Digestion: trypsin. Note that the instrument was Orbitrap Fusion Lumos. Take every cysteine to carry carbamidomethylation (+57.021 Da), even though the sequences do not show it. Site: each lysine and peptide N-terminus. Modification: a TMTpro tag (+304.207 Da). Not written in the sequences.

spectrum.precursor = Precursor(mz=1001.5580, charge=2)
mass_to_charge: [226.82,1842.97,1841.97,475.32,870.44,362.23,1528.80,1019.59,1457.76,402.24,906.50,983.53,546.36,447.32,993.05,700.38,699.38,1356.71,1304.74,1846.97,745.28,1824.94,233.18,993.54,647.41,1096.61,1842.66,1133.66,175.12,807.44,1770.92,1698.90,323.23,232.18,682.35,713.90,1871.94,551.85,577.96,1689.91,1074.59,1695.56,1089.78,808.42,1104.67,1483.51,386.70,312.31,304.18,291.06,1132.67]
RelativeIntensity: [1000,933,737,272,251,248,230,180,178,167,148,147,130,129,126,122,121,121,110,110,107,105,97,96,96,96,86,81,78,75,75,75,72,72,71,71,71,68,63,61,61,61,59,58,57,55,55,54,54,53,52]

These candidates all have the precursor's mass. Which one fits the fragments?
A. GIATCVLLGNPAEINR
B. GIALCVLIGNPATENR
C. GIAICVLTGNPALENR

A - GIATCVLLGNPAEINR. The counts of b and y ions that match are 14 for A, 4 for B and 7 for C.

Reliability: 99%
Identified fragments:
m/z 475.32: b2
m/z 870.44: y8
m/z 362.23: b1
m/z 1019.59: b7
m/z 402.24: y3
m/z 906.50: b6
m/z 983.53: y9
m/z 546.36: b3
m/z 447.32: a2
m/z 993.05: prec-NH3++
m/z 699.38: y6
m/z 647.41: b4
m/z 1096.61: y10
m/z 175.12: y1
m/z 807.44: b5
m/z 682.35: y6-NH3
m/z 1132.67: b8